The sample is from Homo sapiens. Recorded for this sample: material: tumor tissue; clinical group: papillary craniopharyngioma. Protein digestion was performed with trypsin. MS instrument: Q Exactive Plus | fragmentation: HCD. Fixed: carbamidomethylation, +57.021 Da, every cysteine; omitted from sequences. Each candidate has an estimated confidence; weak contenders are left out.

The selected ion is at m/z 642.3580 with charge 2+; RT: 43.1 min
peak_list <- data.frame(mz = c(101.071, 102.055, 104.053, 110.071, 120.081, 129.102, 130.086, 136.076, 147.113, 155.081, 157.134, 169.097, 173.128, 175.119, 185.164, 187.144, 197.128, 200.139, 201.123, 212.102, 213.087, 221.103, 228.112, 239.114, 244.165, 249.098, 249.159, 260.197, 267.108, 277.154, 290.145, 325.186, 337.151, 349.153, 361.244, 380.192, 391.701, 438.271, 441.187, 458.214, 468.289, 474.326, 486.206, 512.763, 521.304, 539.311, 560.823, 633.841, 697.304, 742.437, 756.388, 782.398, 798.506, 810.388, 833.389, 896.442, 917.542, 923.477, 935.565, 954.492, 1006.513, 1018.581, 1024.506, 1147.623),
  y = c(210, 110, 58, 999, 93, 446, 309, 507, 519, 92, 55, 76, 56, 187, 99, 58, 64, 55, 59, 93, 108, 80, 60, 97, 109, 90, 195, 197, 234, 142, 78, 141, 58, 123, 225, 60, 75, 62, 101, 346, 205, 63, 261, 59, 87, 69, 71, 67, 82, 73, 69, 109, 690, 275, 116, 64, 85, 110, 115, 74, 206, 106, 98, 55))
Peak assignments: 101.07 -> immonium Q; 110.07 -> immonium H; 129.10 -> y1-H2O; 130.09 -> y1-NH3; 136.08 -> immonium Y; 147.11 -> y1; 212.10 -> internal-PN; 260.20 -> y2; 325.19 -> internal-PNI; 349.15 -> b3; 361.24 -> y3; 438.27 -> internal-PNII; 458.21 -> a4; 468.29 -> y8++; 474.33 -> y4; 486.21 -> b4; 512.76 -> b9++; 560.82 -> y10++; 633.84 -> parent-NH3++; 697.30 -> b6; 798.51 -> y7; 810.39 -> b7; 923.48 -> b8; 935.57 -> y8; 1006.51 -> b9-H2O
Rank 1: YGQHPNIITLK
Reliability: 0.99
Other candidates: -
Molecular formula: C59H94N16O16
Calculated monoisotopic mass: 1282.7034 Da
Precursor mass error: -1.5 ppm
Share of listed intensity explained: 64%
Backbone bonds with an ion: 8 of 10
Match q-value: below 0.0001
Residues whose order the peaks leave open: G2-Q3, P5-N6
Another precursor seems to contribute: HETLTSLNLEK (2+, m/z 642.85): 267.11 -> b2; 782.40 -> b7; 896.44 -> b8; 1018.58 -> y9; 1147.62 -> y10